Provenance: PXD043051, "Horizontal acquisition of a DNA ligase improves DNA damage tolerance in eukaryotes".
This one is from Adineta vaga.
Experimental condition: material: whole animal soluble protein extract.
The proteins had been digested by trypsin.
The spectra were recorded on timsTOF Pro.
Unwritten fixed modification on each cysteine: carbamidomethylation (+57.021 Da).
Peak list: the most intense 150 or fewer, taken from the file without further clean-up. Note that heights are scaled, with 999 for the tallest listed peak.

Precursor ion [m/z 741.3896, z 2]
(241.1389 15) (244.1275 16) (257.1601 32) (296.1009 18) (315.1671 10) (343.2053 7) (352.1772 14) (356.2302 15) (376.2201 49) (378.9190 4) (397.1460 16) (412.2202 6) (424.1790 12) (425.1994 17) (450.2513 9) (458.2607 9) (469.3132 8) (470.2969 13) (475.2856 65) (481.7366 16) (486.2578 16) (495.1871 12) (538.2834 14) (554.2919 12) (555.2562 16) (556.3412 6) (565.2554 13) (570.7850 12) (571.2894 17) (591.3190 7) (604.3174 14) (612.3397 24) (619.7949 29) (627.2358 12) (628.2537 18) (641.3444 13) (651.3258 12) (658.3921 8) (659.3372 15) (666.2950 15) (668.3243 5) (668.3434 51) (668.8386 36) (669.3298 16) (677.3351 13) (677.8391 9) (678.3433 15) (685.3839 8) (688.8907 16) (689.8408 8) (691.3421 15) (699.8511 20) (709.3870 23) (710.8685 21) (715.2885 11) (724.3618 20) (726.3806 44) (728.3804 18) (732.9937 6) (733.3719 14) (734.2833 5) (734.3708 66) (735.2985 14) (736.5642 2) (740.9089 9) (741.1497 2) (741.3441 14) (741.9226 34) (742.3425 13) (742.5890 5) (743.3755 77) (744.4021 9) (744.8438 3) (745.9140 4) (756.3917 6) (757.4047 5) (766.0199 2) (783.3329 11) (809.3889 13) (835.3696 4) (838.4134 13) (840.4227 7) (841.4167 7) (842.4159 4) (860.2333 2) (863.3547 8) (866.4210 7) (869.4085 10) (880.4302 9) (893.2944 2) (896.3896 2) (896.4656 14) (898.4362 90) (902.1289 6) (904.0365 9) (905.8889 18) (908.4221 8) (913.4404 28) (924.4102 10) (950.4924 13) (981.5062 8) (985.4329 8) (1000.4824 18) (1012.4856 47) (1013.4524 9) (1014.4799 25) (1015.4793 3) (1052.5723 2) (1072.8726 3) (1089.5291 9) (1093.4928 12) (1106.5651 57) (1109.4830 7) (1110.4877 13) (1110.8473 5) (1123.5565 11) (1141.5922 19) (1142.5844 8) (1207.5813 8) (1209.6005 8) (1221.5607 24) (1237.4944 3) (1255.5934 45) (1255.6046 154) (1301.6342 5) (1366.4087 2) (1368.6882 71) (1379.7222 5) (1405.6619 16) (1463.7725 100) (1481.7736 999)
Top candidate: IIDKNGDNHVTQK (99%)
Modifications: none | Elemental formula: C62H104N20O22 | Calculated monoisotopic mass: 1480.7634 Da | Explained intensity: 56% | Backbone bonds with an ion: 12 of 12
Fragment ions:
257.16	y2-H2O
376.22	y3
458.26	y4-NH3
470.30	b4
475.29	y4
570.79	y10^2+
571.29	y10^2+ isotope
604.32	b11^2+
612.34	y5
619.79	y11-NH3^2+
659.34	b12-H2O^2+
668.34	b12^2+
726.38	y6
756.39	b7
841.42	y7
842.42	y7 isotope
880.43	y8-H2O
898.44	y8
1012.49	y9
1089.53	b10-NH3
1106.57	b10
1123.56	y10-NH3
1255.60	y11
1368.69	y12
1481.77	parent